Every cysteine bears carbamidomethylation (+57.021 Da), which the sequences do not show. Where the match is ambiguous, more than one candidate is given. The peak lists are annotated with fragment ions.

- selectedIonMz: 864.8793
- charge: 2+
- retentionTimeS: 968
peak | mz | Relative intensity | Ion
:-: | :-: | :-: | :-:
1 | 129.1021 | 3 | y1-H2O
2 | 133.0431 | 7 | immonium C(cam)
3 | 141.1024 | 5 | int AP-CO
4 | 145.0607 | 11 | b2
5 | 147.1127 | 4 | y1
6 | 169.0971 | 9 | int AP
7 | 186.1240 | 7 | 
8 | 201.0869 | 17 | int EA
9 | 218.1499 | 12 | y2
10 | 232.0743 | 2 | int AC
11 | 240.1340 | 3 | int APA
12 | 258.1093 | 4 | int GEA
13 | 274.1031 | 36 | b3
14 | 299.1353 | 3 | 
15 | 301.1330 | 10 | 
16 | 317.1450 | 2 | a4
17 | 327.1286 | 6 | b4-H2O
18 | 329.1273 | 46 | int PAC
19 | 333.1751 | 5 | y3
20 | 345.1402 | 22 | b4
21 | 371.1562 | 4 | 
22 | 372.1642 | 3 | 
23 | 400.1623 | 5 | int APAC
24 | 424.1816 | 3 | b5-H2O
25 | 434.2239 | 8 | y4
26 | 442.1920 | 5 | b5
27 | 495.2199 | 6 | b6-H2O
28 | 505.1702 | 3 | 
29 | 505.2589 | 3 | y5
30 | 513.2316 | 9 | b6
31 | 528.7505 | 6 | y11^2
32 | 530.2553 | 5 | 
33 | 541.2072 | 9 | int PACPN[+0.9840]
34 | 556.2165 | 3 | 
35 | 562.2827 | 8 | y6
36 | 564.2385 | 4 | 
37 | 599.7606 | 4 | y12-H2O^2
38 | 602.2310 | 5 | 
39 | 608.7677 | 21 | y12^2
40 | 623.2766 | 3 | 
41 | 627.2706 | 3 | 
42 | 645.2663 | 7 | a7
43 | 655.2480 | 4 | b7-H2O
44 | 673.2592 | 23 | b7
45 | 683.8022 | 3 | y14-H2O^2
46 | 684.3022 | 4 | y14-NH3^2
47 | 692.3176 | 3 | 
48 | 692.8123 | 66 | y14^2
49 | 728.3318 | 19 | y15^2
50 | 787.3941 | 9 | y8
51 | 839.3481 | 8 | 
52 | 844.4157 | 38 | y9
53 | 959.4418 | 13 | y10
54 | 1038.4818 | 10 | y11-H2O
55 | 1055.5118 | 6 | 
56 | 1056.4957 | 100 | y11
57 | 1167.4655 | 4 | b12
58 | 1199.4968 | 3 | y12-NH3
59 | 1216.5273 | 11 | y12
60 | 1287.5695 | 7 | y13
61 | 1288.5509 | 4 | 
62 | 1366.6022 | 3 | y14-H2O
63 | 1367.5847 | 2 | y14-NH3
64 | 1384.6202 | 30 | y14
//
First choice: SGEAPACPN[+0.9840]GPQGATDAK (99%)
PTMs: deamidation on N9 | Calculated monoisotopic mass: 1727.7421 Da | Intensity explained: 90% | Protein match: Protein quiver (PSYICH_LOCUS7577, A0A9P0CNE8) | Residues: 78-95 | Organism: Psylliodes chrysocephalus | Residues whose order the peaks leave open: S1-G2, P11-Q12

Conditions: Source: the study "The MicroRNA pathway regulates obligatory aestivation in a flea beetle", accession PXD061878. Sample: Psylliodes chrysocephalus. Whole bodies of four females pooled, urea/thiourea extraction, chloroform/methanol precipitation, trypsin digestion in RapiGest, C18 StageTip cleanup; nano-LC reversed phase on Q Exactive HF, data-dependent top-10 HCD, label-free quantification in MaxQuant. Sample details: material: whole body, adult females (pool of 4). Proteolysis was carried out with trypsin. The spectra were recorded with HCD fragmentation.